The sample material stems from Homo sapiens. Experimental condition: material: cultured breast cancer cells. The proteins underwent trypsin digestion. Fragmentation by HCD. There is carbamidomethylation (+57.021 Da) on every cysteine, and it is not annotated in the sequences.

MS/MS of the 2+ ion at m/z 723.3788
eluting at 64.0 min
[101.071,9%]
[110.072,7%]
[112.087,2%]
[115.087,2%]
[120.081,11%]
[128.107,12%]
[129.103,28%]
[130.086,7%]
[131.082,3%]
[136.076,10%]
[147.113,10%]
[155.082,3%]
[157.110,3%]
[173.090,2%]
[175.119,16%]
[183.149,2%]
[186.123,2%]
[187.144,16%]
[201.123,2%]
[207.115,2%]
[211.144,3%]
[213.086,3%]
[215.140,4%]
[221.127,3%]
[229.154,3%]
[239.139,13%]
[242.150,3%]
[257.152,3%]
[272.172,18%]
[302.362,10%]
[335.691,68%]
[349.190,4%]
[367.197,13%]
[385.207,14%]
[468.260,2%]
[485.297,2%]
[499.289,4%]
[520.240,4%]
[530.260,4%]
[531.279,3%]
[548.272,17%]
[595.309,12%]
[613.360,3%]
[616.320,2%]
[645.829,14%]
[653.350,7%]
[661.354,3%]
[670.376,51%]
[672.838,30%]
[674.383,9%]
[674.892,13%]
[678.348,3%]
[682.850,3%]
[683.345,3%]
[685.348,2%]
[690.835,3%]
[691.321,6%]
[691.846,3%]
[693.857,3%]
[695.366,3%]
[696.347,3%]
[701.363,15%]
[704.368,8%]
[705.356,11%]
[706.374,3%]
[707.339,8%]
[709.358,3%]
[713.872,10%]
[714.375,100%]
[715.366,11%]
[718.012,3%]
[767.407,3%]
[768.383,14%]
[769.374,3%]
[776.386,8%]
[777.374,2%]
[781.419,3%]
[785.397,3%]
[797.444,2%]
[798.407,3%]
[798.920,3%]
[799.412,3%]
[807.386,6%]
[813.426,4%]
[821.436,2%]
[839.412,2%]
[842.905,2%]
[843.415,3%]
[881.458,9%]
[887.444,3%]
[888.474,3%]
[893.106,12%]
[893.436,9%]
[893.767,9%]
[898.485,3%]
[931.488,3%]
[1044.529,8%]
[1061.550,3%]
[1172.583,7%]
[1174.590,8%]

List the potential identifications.
(+42.01)-LTQYIDGQGRPR
Estimated confidence: 99%
Could also be: none found

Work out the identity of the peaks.
175.119 [y1], 272.172 [y2], 485.297 [y4], 613.360 [y5], 670.376 [y6], 335.691 [y6(2+)], 785.397 [y7], 898.485 [y8], 1061.550 [y9], 531.279 [y9(2+)], 595.309 [y10(2+)], 645.829 [y11(2+)], 257.152 [b2], 385.207 [b3], 548.272 [b4], 661.354 [b5], 776.386 [b6], 1174.590 [b10], 157.110 [y1-H2O], 653.350 [y6-NH3], 768.383 [y7-NH3], 881.458 [y8-NH3], 1044.529 [y9-NH3], 1172.583 [y10-NH3], 239.139 [b2-H2O], 367.197 [b3-H2O], 530.260 [b4-H2O], 128.107 [a1], 229.154 [a2], 714.375 [precursor-H2O(2+)], 520.240 [QYID internal], 101.071 [immonium Q], 112.087 [immonium R-NH3], 136.076 [immonium Y]

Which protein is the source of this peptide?
Calcium/calmodulin-dependent protein kinase type II subunit beta (CAMK2B, Q13554), residues 622 to 633; the same sequence is also encoded elsewhere (other genes: 1).